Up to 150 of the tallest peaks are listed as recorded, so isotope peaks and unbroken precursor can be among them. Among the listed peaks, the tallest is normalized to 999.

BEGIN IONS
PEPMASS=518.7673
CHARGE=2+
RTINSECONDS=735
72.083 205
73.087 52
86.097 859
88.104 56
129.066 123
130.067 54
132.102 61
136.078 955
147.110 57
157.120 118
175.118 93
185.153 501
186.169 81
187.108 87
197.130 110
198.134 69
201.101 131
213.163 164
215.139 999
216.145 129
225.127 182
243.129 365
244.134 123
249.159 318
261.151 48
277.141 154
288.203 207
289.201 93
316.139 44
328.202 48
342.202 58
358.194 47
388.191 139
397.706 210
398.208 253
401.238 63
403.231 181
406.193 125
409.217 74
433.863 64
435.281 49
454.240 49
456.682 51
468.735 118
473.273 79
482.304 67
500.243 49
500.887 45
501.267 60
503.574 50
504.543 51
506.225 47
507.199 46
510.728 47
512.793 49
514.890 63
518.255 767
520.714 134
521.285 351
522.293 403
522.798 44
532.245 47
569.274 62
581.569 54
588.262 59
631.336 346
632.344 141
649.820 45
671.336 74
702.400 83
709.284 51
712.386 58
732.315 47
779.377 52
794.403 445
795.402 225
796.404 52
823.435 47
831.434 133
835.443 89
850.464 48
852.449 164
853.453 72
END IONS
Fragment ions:
  175.12 y1 +R
  288.20 y2 +L
  403.23 y3 +D
  631.34 y5 +ID
  794.40 y6 +Y
  397.71 y6^2
  454.24 y7^2 +I
  243.13 b2 +EI
  406.19 b3 +Y
  500.24 y4-18
  225.13 b2-18
  388.19 b3-18
  501.27 b4-18
  215.14 a2
  86.10 imm(L/I)
  136.08 imm(Y)
  216.15 a2 13C
  244.13 b2 13C
  632.34 y5 13C
  795.40 y6 13C
  796.40 y6 13C2
Candidate: EIYIDDLR (almost certain, 99%)
Mods: none
Theoretical neutral mass: 1035.5237 Da
Intensity explained: 47%
Bond coverage: 6 of 7
Protein match: Argininosuccinate synthase (argG, P59604)
Precursor neutral mass: 1035.520 Da
Order taken from the database: I4-D5

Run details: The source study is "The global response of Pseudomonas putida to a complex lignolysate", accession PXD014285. Organism of origin: Pseudomonas putida KT2440. Experimental condition: strain: KT2440; material: cell pellet; time: 10 hours. The proteins underwent trypsin digestion. The data come from 6550 iFunnel Q-TOF LC/MS.